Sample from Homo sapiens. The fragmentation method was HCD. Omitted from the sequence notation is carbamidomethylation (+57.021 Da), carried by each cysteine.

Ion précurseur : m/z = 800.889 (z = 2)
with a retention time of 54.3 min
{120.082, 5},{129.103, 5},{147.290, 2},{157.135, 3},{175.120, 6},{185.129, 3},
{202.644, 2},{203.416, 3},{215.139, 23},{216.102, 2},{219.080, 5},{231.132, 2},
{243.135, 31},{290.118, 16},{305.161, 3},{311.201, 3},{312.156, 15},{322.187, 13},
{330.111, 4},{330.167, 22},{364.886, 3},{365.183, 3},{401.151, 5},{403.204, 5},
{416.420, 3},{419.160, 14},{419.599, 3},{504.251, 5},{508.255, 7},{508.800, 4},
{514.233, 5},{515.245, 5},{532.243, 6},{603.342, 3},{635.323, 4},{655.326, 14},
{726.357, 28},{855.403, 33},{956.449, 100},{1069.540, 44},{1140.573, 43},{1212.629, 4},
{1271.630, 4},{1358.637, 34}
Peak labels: y1 175.120, y2 322.187, y4 508.255, y5 655.326, y6 726.357, y7 855.403, y8 956.449, y9 1069.540, y10 1140.573, y11 1271.630, y12 1358.637, b2 243.135, b3 330.167, b5 532.243, y2-NH3 305.161, b3-H2O 312.156, b5-H2O 514.233, a2 215.139, a5 504.251, int AI-CO 157.135, int AI 185.129, int SM 219.080, int SMA 290.118, int SMAI 403.204, int ESMA 419.160, imm(F) 120.082
Proposed peptide: IESMAITEAFGEFR [near certain, 99%]
PTMs: none
Elemental formula: C71H109N17O23S
Protein match: Meiotic recombination protein DMC1/LIM15 homolog (DMC1, Q14565)
Location: 116-129
Residues the ladder does not order: I1-E2, G11-E12